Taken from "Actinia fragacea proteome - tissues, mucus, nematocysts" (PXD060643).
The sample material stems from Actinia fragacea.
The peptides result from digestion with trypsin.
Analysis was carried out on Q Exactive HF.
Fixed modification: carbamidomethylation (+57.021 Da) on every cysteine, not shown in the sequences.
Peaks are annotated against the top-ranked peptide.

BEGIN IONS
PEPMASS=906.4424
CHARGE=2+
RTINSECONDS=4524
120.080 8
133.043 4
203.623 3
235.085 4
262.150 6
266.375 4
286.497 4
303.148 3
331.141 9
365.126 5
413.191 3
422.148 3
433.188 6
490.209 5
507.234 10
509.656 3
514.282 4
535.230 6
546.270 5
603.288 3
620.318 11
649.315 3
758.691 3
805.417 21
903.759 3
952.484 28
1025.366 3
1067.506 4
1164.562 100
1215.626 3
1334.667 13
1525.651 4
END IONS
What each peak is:
262.150  y2
805.417  y7
952.484  y8
1067.506  y9
1164.562  y10
1334.667  y12
535.230  b5
507.234  a5
331.141  internal CGL
365.126  internal GFC
422.148  internal GFCG
120.080  immonium F
133.043  immonium C(cam)
Peptide: LGFCGLPDFPFGLESR (90%)
Formula: C84H122N20O23S; Theoretical neutral mass: 1810.8712 Da; Cleavages seen: 7 of 15; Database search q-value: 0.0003; Protein match: Betaine--homocysteine S-methyltransferase 1-like isoform X1 (LOC116297504, A0A6P8I1E8); Position in protein: 256-271; Precursor neutral mass: 1810.870 Da